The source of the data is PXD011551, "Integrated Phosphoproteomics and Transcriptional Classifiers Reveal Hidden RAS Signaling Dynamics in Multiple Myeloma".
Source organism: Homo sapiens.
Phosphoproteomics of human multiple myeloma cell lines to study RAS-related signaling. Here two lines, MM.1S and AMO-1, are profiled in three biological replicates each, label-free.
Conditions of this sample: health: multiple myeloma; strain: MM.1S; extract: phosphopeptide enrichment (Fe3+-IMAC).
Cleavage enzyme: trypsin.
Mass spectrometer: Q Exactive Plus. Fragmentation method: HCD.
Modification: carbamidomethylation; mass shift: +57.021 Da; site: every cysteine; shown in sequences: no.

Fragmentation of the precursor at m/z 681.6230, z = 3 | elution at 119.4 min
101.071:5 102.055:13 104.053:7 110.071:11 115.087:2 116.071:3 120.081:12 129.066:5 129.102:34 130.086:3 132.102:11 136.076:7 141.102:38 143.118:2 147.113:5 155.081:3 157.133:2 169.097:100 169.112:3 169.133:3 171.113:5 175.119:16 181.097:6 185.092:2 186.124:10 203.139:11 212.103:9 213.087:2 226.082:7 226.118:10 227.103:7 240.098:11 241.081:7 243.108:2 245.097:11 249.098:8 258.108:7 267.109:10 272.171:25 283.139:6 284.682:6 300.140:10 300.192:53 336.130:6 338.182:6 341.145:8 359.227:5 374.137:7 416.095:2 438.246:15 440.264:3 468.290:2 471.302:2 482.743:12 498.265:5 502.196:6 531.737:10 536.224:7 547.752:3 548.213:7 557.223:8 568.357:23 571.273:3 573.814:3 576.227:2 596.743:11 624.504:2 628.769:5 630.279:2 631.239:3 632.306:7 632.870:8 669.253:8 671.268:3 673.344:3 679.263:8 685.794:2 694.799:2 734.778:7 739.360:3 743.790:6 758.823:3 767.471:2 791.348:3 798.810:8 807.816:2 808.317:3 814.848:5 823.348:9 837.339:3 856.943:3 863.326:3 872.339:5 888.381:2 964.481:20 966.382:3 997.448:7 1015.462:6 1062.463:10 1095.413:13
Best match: EHS[Phospho]PRPAEEPM[Oxidation]EQEPAL (confident)
Modifications: phosphorylation on S3 and oxidation on M11
Monoisotopic mass: 2041.8452 Da
Matched intensity: 31%
Backbone bonds with an ion: 8 of 16
Protein match: Histone deacetylase 5 (HDAC5, Q9UQL6)
Residues: 1106-1122
Order taken from the database: E1-H2, S3-E9, P10-M11
Matched peaks: 101.071 = imm(Q), 102.055 = a1, 104.053 = imm(M), 110.071 = imm(H), 132.102 = y1, 203.139 = y2, 249.098 = b2-H2O, 267.109 = b2, 300.192 = y3, 336.130 = b3-H3PO4, 374.137 = internal-EPM[Oxidation], 416.095 = b3-H2O, 502.196 = internal-PM[Oxidation]EQ, 548.213 = b9-H2O²⁺, 557.223 = b9²⁺, 596.743 = b10-H2O²⁺, 630.279 = b11-H3PO4²⁺, 631.239 = internal-PM[Oxidation]EQE, 669.253 = b5-H2O, 671.268 = internal-PAEEPM[Oxidation], 679.263 = b11²⁺, 694.799 = b12-H3PO4²⁺, 734.778 = b12-H2O²⁺, 743.790 = b12²⁺, 758.823 = b13-H3PO4²⁺, 798.810 = b13-H2O²⁺, 807.816 = b13²⁺, 808.317 = b13²⁺ iso1, 823.348 = b14-H3PO4²⁺, 837.339 = b7-H2O, 863.326 = b14-H2O²⁺, 872.339 = b14²⁺, 966.382 = b8-H2O, 1015.462 = b9-H3PO4